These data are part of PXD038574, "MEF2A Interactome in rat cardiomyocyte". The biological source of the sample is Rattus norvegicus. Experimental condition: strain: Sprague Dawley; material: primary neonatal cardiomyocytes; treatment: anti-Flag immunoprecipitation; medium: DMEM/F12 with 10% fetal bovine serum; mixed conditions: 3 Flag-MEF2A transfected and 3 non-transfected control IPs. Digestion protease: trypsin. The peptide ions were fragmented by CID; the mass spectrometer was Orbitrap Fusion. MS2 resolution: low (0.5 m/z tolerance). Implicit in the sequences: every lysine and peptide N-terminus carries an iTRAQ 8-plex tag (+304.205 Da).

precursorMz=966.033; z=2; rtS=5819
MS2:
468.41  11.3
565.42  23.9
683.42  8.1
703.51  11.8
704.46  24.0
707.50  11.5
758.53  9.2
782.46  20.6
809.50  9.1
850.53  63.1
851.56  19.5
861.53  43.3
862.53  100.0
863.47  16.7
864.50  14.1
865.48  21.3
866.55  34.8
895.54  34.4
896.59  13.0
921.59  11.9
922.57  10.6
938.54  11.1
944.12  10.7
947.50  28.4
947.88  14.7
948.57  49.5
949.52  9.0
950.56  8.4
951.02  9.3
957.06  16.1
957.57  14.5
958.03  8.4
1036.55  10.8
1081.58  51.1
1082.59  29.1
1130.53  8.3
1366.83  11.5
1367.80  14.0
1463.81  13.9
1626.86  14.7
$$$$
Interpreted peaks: y2 at 565.42, y5 at 850.53, y7 at 1036.55, y11 at 1463.81, b1 at 468.41, b3 at 683.42, b4 at 782.46, b5 at 895.54, b7 at 1081.58, b10 at 1366.83, y6-H2O at 947.50, b6-H2O at 948.57, a6 at 938.54, precursor-H2O 2+ at 957.06, y5 13C at 851.56, b5 13C at 896.59, b7 13C at 1082.59
Suggested sequence: YSQVLAN[Deamidated]GLDNK
Reliability: confident, 98%
Other candidates: none in contention
PTMs: deamidation on N7
Monoisotopic mass: 1930.0621 Da
Intensity explained: 49%
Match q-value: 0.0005